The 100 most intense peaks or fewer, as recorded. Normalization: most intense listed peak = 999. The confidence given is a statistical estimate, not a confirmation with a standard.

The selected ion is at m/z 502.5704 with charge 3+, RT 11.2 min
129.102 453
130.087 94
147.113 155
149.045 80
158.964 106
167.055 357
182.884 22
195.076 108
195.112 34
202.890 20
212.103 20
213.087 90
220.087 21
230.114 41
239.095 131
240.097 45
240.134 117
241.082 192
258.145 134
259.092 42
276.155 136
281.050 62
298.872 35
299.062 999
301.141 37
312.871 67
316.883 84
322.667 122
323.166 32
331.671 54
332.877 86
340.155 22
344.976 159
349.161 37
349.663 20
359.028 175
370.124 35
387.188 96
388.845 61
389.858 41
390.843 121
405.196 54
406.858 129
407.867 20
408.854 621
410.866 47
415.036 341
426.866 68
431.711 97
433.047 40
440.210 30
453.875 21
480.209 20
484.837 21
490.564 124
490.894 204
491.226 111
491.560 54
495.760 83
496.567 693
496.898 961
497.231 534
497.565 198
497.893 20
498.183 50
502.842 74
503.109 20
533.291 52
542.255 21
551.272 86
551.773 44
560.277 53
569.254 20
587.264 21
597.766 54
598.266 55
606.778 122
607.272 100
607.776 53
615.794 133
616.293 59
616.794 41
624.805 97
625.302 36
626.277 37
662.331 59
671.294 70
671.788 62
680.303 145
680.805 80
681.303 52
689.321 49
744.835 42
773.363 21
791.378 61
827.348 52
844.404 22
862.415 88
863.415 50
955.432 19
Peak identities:
147.11 → y1
276.16 → y2
405.20 → y3
533.29 → y4
662.33 → y5
331.67 → y5++
791.38 → y6
862.42 → y7
431.71 → y7++
495.76 → y8++
560.28 → y9++
624.81 → y10++
689.32 → y11++
680.30 → b11++
129.10 → y1-H2O
130.09 → y1-NH3
258.15 → y2-H2O
387.19 → y3-H2O
322.67 → y5-H2O++
773.36 → y6-H2O
844.40 → y7-H2O
551.27 → y9-H2O++
615.79 → y10-H2O++
241.08 → b2-NH3
370.12 → b3-NH3
498.18 → b4-H2O
626.28 → b5-H2O
349.16 → b6-H2O++
827.35 → b7-NH3
542.26 → b9-H2O++
606.78 → b10-H2O++
671.29 → b11-H2O++
230.11 → a2
496.57 → prec-H2O+++
496.90 → prec-NH3+++
259.09 → int. EE
323.17 → y5-H2O++ isotope
349.66 → b6-H2O++ isotope
497.23 → prec-NH3+++ isotope
497.57 → prec-NH3+++ 2nd isotope
551.77 → y9-H2O++ isotope
616.29 → y10-H2O++ isotope
616.79 → y10-H2O++ 2nd isotope
625.30 → y10++ isotope
680.81 → b11++ isotope
681.30 → b11++ 2nd isotope
863.42 → y7 isotope
Plausible peptides:
1. QEEEKAEEKEEK - 99%
Mods: none
Calculated monoisotopic mass: 1504.6893 Da
Share of listed intensity explained: 52%
Bond coverage: 11 of 11
Precursor neutral mass: 1504.689 Da

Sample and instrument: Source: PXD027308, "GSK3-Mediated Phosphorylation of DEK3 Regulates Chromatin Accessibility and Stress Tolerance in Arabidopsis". In terms of species, the sample is from Arabidopsis thaliana. Experimental condition: material: seedling nuclei; time: 10 days old; genotype: DEK3 T313A-GFP (phospho-null); treatment: GFP immunoprecipitation; extract: anti-GFP pull-down of cross-linked nuclear extract. Digest: trypsin. The instrument in this experiment was Q Exactive; ions were fragmented by HCD.